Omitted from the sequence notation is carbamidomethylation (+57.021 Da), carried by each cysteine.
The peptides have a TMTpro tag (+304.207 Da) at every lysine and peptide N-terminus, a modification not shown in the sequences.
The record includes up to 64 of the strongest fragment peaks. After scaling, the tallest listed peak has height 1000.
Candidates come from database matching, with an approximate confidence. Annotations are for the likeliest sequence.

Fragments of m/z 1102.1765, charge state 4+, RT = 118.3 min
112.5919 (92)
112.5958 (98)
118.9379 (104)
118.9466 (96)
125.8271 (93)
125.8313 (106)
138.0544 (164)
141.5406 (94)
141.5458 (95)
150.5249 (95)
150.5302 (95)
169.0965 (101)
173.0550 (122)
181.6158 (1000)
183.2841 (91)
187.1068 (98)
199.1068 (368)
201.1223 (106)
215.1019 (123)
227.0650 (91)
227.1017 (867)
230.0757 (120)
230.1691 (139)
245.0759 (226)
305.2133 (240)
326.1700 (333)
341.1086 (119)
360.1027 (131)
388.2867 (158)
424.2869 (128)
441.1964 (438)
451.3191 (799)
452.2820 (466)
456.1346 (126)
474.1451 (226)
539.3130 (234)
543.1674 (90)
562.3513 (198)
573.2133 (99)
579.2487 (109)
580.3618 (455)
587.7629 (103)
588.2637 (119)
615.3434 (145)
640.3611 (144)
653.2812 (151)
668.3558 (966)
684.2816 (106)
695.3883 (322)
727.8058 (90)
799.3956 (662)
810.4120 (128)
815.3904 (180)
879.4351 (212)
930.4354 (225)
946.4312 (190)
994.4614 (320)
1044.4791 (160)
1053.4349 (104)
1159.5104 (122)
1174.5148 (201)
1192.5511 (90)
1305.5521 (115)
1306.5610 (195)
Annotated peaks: 451.3191 (y1) | 580.3618 (y2) | 695.3883 (y3) | 810.4120 (y4) | 452.2820 (b1) | 539.3130 (b2) | 668.3558 (b3) | 799.3956 (b4) | 946.4312 (b5) | 1174.5148 (b7) | 1305.5521 (b8) | 562.3513 (y2-18) | 879.4351 (y5-98) | 994.4614 (y6-98) | 424.2869 (a1) | 640.3611 (a3) | 230.0757 (int GGD) | 326.1700 (int DLP) | 360.1027 (int DED) | 441.1964 (int PEVD) | 305.2133 (tag ion)
Top candidate: FSEMM(+15.99)NNMGGDEDVDLPEVDGADDDS(+79.97)QDS(+79.97)DDEK
Confidence: low
Next best: FSEM(+15.99)MNNMGGDEDVDLPEVDGADDDS(+79.97)QDS(+79.97)DDEK (very low); FSEMMNNM(+15.99)GGDEDVDLPEVDGADDDS(+79.97)QDS(+79.97)DDEK (very low)
Species: Homo sapiens
Measured neutral mass: 4404.677 Da

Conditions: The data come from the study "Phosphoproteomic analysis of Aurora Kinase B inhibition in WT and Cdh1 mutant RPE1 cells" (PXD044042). Sample species: Homo sapiens. The sample: strain: RPE1; material: cells; tmt mix: wild type and Cdh1 mutant, barasertib and untreated. The proteins were cleaved with trypsin. Recorded with HCD fragmentation (instrument: Orbitrap Eclipse).